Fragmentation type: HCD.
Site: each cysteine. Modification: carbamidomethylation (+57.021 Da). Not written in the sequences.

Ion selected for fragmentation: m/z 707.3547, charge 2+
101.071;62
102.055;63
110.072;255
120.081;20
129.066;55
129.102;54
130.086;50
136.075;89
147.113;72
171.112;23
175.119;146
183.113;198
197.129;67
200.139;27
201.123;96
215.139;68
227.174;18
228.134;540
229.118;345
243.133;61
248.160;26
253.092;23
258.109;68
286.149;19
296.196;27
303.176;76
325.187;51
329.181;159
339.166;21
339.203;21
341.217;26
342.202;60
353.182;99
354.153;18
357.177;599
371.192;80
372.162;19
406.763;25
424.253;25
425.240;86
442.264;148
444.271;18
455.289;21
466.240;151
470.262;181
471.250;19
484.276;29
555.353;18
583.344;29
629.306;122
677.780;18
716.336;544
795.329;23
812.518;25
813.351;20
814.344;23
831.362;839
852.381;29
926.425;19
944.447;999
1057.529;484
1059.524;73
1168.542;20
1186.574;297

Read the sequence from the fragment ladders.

In neutral form, the 2+ precursor at m/z 707.3547 has a mass of 1412.695 Da.

In the y series, reading runs from the C-terminus and begins at water plus a proton (19.018):
y1 175.119: +156.101 = R
y2 303.176: +128.057 = Q
y3 466.240: +163.064 = Y
y4 629.306: +163.066 = Y
y5 716.336: +87.030 = S
y6 831.362: +115.026 = D
y7 944.447: +113.085 = L/I
y8 1057.529: +113.082 = L/I
y9 1186.574: +129.045 = E
From the last y ion to the intact peptide (MH+): 227.13 = a gap consistent with A + R, or L/I + N, or Q + V

The b series goes from the N-terminus, and its starting value is a proton (1.007):
b(n) 129.066: +128.059 = a gap consistent with Q, or A + G
b(n) 228.134: +99.068 = V
b(n) 357.177: +129.043 = E
b(n) 470.262: +113.085 = L/I
b(n) 583.344: +113.082 = L/I

Sequence with mass gaps: [128.059 Da]VELLDSYYQR. I and L are not distinguished.

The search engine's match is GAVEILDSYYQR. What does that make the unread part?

GA accounts for the 128.059 gap (calc. 128.059).
Total: 1412.694 Da calculated, 1412.695 Da from the precursor.

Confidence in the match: very high, 99%
Assignments: 101.071 is a2 | 102.055 is E immonium | 129.066 is b2 | 136.075 is Y immonium | 171.112 is int. AV | 175.119 is y1 | 200.139 is a3 | 201.123 is int. VE-28 | 215.139 is int. EI-28 | 227.174 is int. IL | 228.134 is b3 | 229.118 is int. VE | 243.133 is int. EI | 286.149 is y2-17 | 303.176 is y2 | 329.181 is a4 | 339.166 is b4-18 | 342.202 is int. VEI | 357.177 is b4 | 442.264 is a5 | 455.289 is int. VEIL | 466.240 is y3 | 470.262 is b5 | 555.353 is a6 | 583.344 is b6 | 629.306 is y4 | 716.336 is y5 | 813.351 is y6-18 | 831.362 is y6 | 944.447 is y7 | 1057.529 is y8 | 1186.574 is y9